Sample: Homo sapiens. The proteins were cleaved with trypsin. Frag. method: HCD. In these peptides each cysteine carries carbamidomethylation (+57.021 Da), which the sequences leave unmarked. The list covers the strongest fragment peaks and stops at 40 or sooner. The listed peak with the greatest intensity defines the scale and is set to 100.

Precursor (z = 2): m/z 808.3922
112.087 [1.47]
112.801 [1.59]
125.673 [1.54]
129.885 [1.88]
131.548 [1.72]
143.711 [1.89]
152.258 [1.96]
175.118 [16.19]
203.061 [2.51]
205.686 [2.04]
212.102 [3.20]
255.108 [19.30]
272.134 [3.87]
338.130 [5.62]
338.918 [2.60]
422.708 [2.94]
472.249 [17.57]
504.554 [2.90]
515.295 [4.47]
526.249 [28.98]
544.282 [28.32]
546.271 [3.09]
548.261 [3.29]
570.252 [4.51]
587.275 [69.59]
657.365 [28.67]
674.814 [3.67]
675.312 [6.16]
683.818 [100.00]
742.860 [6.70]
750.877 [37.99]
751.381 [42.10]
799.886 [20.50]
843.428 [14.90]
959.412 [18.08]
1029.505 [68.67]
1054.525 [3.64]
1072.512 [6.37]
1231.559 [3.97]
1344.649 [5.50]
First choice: DRISDWGELPNGTR [very high]
Modified residues: none
Chemical formula: C68H106N22O24
Monoisotopic mass: 1614.7750 Da
Backbone bonds with an ion: 9 of 13
Protein match: Serine/threonine-protein kinase pim-1 (PIM1, P11309)
Residues: 72-85
Measured neutral mass: 1614.770 Da
Order taken from the database: G7-E8, P10-T13
Annotation:
immonium R-NH3: 112.087
y1+: 175.118
internal PN: 212.102
b2-NH3+: 255.108
b2+: 272.134
b4+: 472.249
y5+: 544.282
b5-NH3+: 570.252
b5+: 587.275
y6+: 657.365
y13++: 750.877
y13++ 13C: 751.381
y8+: 843.428
b8+: 959.412
y9+: 1029.505
y11+: 1231.559
y12+: 1344.649